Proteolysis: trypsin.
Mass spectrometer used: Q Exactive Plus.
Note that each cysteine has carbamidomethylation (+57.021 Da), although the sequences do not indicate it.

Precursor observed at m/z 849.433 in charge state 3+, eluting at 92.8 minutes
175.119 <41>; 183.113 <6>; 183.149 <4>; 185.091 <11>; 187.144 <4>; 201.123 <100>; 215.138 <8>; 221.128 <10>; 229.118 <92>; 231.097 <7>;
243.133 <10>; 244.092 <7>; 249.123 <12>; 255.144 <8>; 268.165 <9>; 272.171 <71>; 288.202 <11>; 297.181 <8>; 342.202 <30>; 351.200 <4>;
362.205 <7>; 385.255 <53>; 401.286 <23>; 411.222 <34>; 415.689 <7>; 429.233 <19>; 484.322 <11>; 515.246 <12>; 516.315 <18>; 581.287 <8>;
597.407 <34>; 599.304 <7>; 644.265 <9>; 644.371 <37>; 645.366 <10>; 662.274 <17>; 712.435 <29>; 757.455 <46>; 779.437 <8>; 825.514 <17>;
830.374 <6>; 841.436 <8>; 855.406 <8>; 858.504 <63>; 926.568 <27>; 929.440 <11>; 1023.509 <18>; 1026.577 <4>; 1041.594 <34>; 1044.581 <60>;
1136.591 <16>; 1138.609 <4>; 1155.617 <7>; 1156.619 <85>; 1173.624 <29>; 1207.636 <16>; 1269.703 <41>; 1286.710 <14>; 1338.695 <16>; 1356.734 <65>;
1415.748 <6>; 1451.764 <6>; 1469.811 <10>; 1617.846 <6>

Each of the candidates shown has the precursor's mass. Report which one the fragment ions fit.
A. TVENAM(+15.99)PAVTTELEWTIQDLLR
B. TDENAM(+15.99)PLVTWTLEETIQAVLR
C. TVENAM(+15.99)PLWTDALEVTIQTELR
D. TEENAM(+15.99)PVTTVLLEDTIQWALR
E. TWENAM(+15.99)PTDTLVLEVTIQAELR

Best fit: A
Count of matched b and y ions: 17 for A, 2 for B, 5 for C, 4 for D and 2 for E.

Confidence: 99%
Peak labels: 175.12 y1, 183.11 b2-H2O, 187.14 internal TI-CO, 201.12 b2, 215.14 internal TI, 229.12 internal VE, 231.10 internal TE, 243.13 internal EL, 244.09 internal EN, 268.17 internal PAV, 288.20 y2, 342.20 internal DLL, 401.29 y3, 515.25 b5, 516.32 y4, 599.30 internal PAVTTE, 644.27 b6-H2O, 644.37 y5, 662.27 b6, 757.46 y6, 830.37 b8, 858.50 y7, 929.44 b9, 1026.58 y8-H2O, 1044.58 y8, 1155.62 y9-H2O, 1173.62 y9, 1286.71 y10, 1415.75 y11, 1617.85 y13